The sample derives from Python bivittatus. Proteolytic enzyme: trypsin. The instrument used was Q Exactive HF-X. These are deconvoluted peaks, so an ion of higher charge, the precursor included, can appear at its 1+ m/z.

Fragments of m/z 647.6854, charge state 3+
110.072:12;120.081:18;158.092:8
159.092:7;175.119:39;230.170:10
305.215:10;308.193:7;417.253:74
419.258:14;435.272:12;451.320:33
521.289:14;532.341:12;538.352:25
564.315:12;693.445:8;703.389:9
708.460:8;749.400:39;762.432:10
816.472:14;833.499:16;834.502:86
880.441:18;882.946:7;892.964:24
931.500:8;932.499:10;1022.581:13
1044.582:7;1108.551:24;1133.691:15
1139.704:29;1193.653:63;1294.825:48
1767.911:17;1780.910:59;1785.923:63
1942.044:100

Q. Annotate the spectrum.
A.
175.119 y1 +R
435.272 y3 +IF
564.315 y4 +E
833.499 y6 +IR
417.253 y6++
521.289 b2 +[+304.2071]-SE
749.400 b4 +ID
880.441 b5 +M
1108.551 b7 +LD
158.092 y1-NH3
703.389 y5-NH3
816.472 y6-NH3
931.500 y7-NH3
1044.582 y8-NH3
120.081 immonium F
305.215 intact tag

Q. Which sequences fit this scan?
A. [+304.2071]-SEIDMLDIREIFR (0.99)

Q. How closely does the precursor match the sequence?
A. Expected m/z 647.6860; deviation -0.9 ppm.

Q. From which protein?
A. Annexin (ANXA6, A0A9F2NVL4), residues 77 to 89.

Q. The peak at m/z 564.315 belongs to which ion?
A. Ion: y4. m/z: 564.315. Corresponds to the last 4 residues (EIFR), charge 1+.

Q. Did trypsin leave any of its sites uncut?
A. Missed cleavage count: 1; located after R9.